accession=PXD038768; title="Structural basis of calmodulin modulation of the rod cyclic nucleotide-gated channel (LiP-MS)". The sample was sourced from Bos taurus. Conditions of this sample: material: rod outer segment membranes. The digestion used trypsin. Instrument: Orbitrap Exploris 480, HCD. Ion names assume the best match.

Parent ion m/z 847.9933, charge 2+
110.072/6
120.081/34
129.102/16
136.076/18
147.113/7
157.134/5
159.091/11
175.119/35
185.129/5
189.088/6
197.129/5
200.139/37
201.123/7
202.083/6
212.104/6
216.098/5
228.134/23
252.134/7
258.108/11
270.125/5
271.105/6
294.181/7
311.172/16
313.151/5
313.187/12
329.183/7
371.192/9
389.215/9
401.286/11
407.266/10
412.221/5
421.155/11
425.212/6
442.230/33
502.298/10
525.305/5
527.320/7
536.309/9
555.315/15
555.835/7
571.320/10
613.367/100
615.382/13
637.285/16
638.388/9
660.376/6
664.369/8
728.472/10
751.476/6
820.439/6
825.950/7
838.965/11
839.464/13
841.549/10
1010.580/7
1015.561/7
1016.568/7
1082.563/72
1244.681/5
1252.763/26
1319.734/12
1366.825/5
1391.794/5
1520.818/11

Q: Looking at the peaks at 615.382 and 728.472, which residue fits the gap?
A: For a gap of 113.090, the match is leucine or isoleucine (L/I), with residue mass 113.084.

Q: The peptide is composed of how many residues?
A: Number of residues: 16.

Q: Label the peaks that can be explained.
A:
389.215 y4
502.298 y5 +I
615.382 y6 +L
728.472 y7 +I
841.549 y8 +I
1252.763 y12
228.134 b2 +NL
329.183 b3 +T
201.123 y2-NH3
311.172 b3-H2O
425.212 b4-H2O
200.139 a2
313.151 TNP internal
412.221 PNTV internal
525.305 PNTVI internal
638.388 PNTVII internal

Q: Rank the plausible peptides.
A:
1. NLTNPNTVIILIGNKA (0.99)